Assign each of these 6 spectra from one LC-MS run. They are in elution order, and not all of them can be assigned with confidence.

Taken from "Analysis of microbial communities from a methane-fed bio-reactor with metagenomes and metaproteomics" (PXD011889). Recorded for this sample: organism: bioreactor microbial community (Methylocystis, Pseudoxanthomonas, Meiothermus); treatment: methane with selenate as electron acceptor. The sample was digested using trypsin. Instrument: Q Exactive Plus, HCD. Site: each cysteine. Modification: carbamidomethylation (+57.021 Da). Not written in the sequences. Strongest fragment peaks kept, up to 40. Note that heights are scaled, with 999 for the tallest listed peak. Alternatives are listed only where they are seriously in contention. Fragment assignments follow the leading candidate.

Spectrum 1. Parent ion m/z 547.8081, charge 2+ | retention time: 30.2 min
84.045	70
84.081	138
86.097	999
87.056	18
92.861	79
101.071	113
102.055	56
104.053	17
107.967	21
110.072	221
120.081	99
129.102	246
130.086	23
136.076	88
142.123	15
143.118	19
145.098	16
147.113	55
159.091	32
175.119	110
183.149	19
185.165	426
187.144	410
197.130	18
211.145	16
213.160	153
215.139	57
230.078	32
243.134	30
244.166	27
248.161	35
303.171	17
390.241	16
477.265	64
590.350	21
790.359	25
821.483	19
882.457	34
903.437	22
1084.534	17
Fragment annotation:
y1 +K: 147.11
y2 +T: 248.16
y5 +SAA: 477.27
y6 +L: 590.35
y8 +EY: 882.46
b2 +VL: 213.16
y1-H2O: 129.10
y1-NH3: 130.09
a2: 185.17
internal LE-CO: 215.14
internal LE: 243.13
immonium E-H2O: 84.05
immonium K-NH3: 84.08
immonium L/I: 86.10
immonium E: 102.06
immonium Y: 136.08
Likeliest peptide: VLEYLSAATK
Confidence: 90%

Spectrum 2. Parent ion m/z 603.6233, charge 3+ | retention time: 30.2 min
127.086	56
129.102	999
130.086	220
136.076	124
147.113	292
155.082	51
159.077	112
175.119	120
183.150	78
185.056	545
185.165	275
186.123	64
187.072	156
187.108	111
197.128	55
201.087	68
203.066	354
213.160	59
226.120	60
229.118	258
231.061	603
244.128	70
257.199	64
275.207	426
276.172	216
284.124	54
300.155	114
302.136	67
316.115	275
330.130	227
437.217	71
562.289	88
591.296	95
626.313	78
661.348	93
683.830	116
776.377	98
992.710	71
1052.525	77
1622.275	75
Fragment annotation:
y1 +K: 147.11
y2 +K: 275.21
y5 +GDD: 562.29
y6 +V: 661.35
y7 +D: 776.38
y11++: 626.31
y12++ +D: 683.83
b2 +DD: 231.06
b3 +V: 330.13
y1-H2O: 129.10
y1-NH3: 130.09
y2-H2O: 257.20
y3-NH3++: 187.11
y4-H2O++: 244.13
a2: 203.07
a3: 302.14
internal DA-CO: 159.08
internal VI-CO: 185.17
internal DA: 187.07
internal AE: 201.09
internal VI: 213.16
internal ID: 229.12
internal FK: 276.17
internal IDA: 300.16
internal DAE: 316.12
Likeliest peptide: DDVIDAEFKDVGDDKK
Confidence: 99%

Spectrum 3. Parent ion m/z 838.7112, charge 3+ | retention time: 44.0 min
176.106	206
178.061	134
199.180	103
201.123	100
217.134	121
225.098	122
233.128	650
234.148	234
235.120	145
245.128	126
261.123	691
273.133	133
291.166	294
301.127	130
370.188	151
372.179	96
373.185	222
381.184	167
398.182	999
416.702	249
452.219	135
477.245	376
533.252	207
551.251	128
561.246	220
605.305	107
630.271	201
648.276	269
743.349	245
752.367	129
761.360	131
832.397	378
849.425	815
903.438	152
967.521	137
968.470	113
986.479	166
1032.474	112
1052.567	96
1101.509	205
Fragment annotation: none
Likeliest peptide: no peptide assigned

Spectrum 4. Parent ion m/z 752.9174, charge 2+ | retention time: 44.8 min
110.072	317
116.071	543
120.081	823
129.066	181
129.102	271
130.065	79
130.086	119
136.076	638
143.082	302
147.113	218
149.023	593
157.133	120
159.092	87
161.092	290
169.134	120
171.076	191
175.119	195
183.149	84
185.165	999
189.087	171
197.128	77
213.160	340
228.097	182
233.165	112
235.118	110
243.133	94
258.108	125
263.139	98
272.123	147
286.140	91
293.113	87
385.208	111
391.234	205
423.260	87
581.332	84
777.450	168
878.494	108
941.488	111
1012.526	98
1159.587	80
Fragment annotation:
y1 +K: 147.11
y3 +YL: 423.26
y5 +SA: 581.33
y7 +PV: 777.45
y8 +T: 878.49
b2 +LV: 213.16
b4 +GD: 385.21
y1-H2O: 129.10
y1-NH3: 130.09
a2: 185.17
internal VGD: 272.12
internal GDL: 286.14
immonium Y: 136.08
Likeliest peptide: LVGDLETPVSAYLK
Confidence: 95%

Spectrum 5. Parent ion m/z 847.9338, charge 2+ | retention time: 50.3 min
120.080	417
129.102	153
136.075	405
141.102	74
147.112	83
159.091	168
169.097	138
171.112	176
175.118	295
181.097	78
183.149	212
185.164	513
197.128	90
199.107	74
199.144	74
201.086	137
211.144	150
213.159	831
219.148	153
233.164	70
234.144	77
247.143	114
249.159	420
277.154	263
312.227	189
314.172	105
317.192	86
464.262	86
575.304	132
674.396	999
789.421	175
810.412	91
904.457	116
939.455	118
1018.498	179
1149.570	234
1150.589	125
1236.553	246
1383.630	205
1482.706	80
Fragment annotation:
y1 +R: 175.12
y3 +AA: 317.19
y4 +F: 464.26
y6 +PI: 674.40
y7 +D: 789.42
y8 +D: 904.46
y9 +N: 1018.50
y11 +SM: 1236.55
y12 +F: 1383.63
y13 +V: 1482.71
b2 +IV: 213.16
b3 +V: 312.23
a2: 185.16
internal PI-CO: 183.15
internal VV: 199.14
internal PI: 211.14
internal VF-CO: 219.15
internal VF: 247.14
immonium F: 120.08
Likeliest peptide: IVVFSMNDDPIFAAR
Confidence: 99%

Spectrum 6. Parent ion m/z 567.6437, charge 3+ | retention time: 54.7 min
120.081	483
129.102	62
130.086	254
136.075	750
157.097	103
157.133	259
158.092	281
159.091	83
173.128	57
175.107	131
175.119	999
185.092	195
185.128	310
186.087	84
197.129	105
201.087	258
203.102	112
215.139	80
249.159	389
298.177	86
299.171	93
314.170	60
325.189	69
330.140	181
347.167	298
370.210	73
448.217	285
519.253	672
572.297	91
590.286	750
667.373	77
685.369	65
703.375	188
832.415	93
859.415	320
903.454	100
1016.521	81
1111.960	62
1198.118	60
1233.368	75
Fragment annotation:
y1 +R: 175.12
y3 +GD: 347.17
y4 +T: 448.22
y5 +A: 519.25
y6 +A: 590.29
y7 +I: 703.38
y8 +E: 832.42
y9 +A: 903.45
b2 +TT: 203.10
b6: 572.30
y1-NH3: 158.09
y3-NH3: 330.14
y7-H2O: 685.37
b2-H2O: 185.09
b3-H2O: 298.18
b7-H2O: 667.37
a2: 175.11
internal LA-CO: 157.13
internal LA: 185.13
internal AN: 186.09
internal TL-H2O: 197.13
internal AE: 201.09
internal TL: 215.14
internal LAN: 299.17
internal LAE: 314.17
internal LANA: 370.21
Likeliest peptide: TTLANALLAEIAATGDR
Confidence: 99%